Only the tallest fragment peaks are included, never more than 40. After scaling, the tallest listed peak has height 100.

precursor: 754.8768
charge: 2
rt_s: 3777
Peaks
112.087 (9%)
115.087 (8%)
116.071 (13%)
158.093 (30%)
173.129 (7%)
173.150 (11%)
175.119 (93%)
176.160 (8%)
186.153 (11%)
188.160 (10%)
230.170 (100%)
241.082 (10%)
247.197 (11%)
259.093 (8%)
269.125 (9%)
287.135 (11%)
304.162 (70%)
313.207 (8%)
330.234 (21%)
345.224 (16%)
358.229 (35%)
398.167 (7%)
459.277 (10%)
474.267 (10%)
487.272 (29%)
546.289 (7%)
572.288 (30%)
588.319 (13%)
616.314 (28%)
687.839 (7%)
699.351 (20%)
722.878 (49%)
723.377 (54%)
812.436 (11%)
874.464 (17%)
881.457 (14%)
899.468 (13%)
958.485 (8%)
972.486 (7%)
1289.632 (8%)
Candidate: [+229.1629]-QEEM[+15.9949]LSLEER
How sure: firm
Alternative assignments: n/a
Modified residues: a TMT 6/10/11-plex tag on the N-terminus and oxidation on M4; Precursor mass error: -0.0 ppm; Matched intensity: 75%; Bond coverage: 6 of 9; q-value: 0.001
Fragment assignments: 112.09 = imm(R-NH3), 158.09 = y1-NH3, 175.12 = y1, 230.17 = tag ion, 241.08 = internal EE-H2O, 259.09 = internal EE, 287.14 = y2-NH3, 304.16 = y2, 330.23 = a1, 358.23 = b1, 459.28 = a2, 487.27 = b2, 546.29 = y4, 588.32 = a3, 616.31 = b3, 699.35 = b4-CH4SO, 722.88 = parent-CH4SO++, 723.38 = parent-CH4SO++ isotope, 812.44 = b5-CH4SO, 899.47 = b6-CH4SO, 958.49 = y8-CH4SO

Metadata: Sample origin: Emiliania huxleyi. Enzymatic digestion was performed using trypsin. MS2 spectra: HCD, acquired on Q Exactive HF.